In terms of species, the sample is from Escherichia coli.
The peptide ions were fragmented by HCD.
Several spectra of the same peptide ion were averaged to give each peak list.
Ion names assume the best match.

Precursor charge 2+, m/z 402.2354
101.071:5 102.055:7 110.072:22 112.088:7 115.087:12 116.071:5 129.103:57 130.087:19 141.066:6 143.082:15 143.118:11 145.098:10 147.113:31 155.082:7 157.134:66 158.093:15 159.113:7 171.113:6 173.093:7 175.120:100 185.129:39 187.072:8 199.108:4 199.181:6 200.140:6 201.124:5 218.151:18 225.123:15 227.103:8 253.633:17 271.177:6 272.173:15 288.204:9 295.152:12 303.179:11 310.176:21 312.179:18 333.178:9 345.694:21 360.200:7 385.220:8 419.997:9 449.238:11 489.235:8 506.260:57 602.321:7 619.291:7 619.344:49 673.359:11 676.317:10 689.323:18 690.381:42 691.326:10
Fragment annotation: 175.120 [y1 +R] | 312.179 [y2 +H] | 449.238 [y3 +H] | 506.260 [y4 +G] | 253.633 [y4 2+] | 619.344 [y5 +L] | 310.176 [y5 2+] | 690.381 [y6 +A] | 345.694 [y6 2+] | 185.129 [b2 +IA] | 158.093 [y1-NH3] | 295.152 [y2-NH3] | 489.235 [y4-NH3] | 602.321 [y5-NH3] | 673.359 [y6-NH3] | 157.134 [a2] | 143.118 [internal LG-CO] | 171.113 [internal LG] | 110.072 [imm H] | 112.088 [imm R-NH3]
Best candidate: IALGHHR
Estimated probability: 0.99
Other contenders: nothing close
Elemental formula: C35H58N14O8 | Theoretical neutral mass: 802.4562 Da | Matched intensity: 59% | Organism: Escherichia coli | Order not shown by the fragments: none